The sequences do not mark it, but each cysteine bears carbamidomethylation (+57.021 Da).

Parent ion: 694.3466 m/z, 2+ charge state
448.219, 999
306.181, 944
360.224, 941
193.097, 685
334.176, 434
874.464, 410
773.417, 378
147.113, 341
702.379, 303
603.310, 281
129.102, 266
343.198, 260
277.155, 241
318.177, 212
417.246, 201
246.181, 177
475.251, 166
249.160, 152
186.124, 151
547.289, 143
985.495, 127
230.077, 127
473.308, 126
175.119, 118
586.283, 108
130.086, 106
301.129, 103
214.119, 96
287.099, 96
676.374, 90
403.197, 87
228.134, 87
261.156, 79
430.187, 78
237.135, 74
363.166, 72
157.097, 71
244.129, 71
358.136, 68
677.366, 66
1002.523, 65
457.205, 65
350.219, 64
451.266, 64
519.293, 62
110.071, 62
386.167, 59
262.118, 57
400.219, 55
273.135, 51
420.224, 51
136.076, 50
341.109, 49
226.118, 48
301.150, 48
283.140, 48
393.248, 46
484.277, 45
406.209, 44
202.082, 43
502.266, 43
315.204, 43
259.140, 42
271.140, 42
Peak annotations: y1 +K = 147.11, y2 +V = 246.18, y3 +N = 360.22, y4 +D = 475.25, y5 +Q = 603.31, y6 +V = 702.38, y7 +A = 773.42, y8 +T = 874.46, y9 +Q = 1002.52, b2 +VG = 157.10, b3 +N = 271.14, b4 +N[Deamidated] = 386.17, y1-NH3 = 130.09, y3-NH3 = 343.20, y5-NH3 = 586.28, y9-NH3 = 985.50, a2 = 129.10, int(QTA-H2O) = 283.14, int(GNN[Deamidated]) = 287.10, int(QTA) = 301.15, int(NN[Deamidated]Q) = 358.14, int(QTAV) = 400.22, int(VQDN) = 457.21
Interpretation: VGNN[Deamidated]QTAVQDNVK
Reliability: 0.85
Competing matches: VGN[Deamidated]NQTAVQDNVK [0.15]
Mods: deamidation on N4; Monoisotopic mass: 1386.6739 Da; Error: +3.4 ppm; Intensity explained: 42%; Protein match: Aquaporin-1 (AQP1, P29972); Organism: Homo sapiens

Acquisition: Origin (species): Homo sapiens. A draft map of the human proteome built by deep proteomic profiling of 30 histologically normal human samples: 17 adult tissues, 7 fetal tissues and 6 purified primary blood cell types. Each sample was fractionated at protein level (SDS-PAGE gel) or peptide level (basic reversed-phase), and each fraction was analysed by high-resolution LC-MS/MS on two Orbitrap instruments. Sample details: clinical group: histologically normal; time: adult; material: kidney; extract: basic reversed-phase peptide fractionation; method: basic reversed-phase fractionation, LTQ Orbitrap Velos; fraction: 04. Fragmentation = HCD.